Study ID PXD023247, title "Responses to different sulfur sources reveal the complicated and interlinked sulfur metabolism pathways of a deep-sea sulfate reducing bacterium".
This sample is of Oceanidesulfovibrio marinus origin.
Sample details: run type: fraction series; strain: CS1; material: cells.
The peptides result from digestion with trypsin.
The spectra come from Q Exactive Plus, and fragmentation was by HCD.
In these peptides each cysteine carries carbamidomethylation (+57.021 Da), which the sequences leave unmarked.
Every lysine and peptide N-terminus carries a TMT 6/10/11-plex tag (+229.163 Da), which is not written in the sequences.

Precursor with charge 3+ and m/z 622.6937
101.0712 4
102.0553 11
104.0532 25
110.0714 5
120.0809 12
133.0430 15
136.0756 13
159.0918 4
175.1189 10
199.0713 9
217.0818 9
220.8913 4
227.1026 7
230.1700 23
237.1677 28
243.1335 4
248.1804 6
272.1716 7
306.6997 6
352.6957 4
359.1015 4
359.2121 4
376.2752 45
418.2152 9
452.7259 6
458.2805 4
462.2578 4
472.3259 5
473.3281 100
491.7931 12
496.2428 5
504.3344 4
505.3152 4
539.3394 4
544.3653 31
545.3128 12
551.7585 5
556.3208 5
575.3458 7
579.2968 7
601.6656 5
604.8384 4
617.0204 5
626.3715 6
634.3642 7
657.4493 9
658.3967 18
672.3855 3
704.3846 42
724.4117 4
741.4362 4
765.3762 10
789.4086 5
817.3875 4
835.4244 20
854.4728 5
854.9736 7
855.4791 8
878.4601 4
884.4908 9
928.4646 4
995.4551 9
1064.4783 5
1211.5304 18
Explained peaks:
y1 +R: 175.1189
y2 +P: 272.1716
y5++ +IAR: 306.6997
y6 +E: 741.4362
y8++ +LQ: 491.7931
y10++ +PE: 604.8384
b1 +E: 359.2121
b2 +V: 458.2805
b3 +S: 545.3128
b4 +I: 658.3967
b6 +PE: 884.4908
y6-NH3: 724.4117
precursor-NH3+++: 617.0204
Q immonium: 101.0712
E immonium: 102.0553
intact tag: 230.1700
Matches: {"EVSIPELQEIARPR": "90%"}
Chemical formula: C79[13C]4H141N22[15N]O25
Precursor error: +1.0 ppm
Matched intensity: 20%
Source protein: L-seryl-tRNA(Sec) selenium transferase (selA, A0ABX6NFL0)
Protein positions: 239-252
Taxon: Oceanidesulfovibrio marinus
Order not shown by the fragments: P5-E6, L7-Q8, I10-R12
Likely co-fragmented peptide: TMLEMCSEIAPK, charge 3, m/z 623.33; its peaks: y1 376.2752, b2 462.2578, y2 473.3281, y3 544.3653, b3 575.3458, y4 657.4493, b4 704.3846, b5 835.4244, b6 995.4551, b8 1211.5304